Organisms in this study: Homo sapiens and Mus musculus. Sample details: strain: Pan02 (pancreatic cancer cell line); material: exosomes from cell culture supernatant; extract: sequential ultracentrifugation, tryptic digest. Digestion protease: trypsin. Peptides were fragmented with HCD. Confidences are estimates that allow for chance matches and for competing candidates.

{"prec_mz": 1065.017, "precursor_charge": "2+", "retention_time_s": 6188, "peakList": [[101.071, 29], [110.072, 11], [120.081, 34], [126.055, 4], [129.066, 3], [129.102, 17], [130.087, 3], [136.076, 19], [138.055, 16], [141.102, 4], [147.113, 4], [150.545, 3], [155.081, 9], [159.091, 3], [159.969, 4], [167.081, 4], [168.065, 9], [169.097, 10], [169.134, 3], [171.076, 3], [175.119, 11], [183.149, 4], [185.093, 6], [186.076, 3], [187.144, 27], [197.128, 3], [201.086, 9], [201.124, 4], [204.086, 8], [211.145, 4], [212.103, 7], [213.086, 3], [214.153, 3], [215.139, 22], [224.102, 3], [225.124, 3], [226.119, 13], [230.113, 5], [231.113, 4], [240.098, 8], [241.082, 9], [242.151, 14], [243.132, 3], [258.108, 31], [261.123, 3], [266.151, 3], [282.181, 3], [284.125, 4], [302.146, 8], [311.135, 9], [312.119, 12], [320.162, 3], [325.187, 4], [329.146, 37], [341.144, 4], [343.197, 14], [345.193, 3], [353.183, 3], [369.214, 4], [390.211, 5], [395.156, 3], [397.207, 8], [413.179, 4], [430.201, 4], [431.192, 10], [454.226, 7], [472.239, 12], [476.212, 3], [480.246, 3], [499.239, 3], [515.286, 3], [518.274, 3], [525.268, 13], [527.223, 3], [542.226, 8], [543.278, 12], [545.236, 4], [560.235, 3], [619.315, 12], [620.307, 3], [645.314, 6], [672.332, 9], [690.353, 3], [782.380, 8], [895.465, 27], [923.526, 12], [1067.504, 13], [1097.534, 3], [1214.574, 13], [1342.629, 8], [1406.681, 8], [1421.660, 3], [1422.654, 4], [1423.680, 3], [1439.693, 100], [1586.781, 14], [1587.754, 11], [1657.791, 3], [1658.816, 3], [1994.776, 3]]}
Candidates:
1. TLQEAFPGAFGDLYTQNTR (0.99)
PTMs: none
Share of listed intensity explained: 66%
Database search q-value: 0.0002
Species: Mus musculus
Precursor neutral mass: 2128.019 Da
Residues the ladder does not order: T1-L2, G8-A9, G11-D12, N17-T18
Assigned peaks:
101.071 → imm Q
120.081 → imm F
129.066 → GA internal
136.076 → imm Y
155.081 → PG internal
175.119 → y1+
187.144 → a2+
197.128 → b2-H2O+
201.086 → EA internal
212.103 → TQ-H2O internal
214.153 → LQ-CO internal
215.139 → b2+
226.119 → PGA internal
230.113 → TQ internal
240.098 → QE-H2O internal
242.151 → LQ internal
258.108 → QE internal
311.135 → QEA-H2O internal
325.187 → b3-H2O+
329.146 → QEA internal
343.197 → b3+
390.211 → y3+
454.226 → b4-H2O+
472.239 → b4+
476.212 → QEAF internal
515.286 → a5+
518.274 → y4+
525.268 → b5-H2O+
543.278 → b5+
545.236 → PGAFGD internal
619.315 → y5+
672.332 → b6-H2O+
690.353 → b6+
782.380 → y6+
895.465 → y7+
1067.504 → y9+
1214.574 → y10+
1342.629 → y12+
1422.654 → y13-NH3+
1439.693 → y13+
1586.781 → y14+
1657.791 → y15+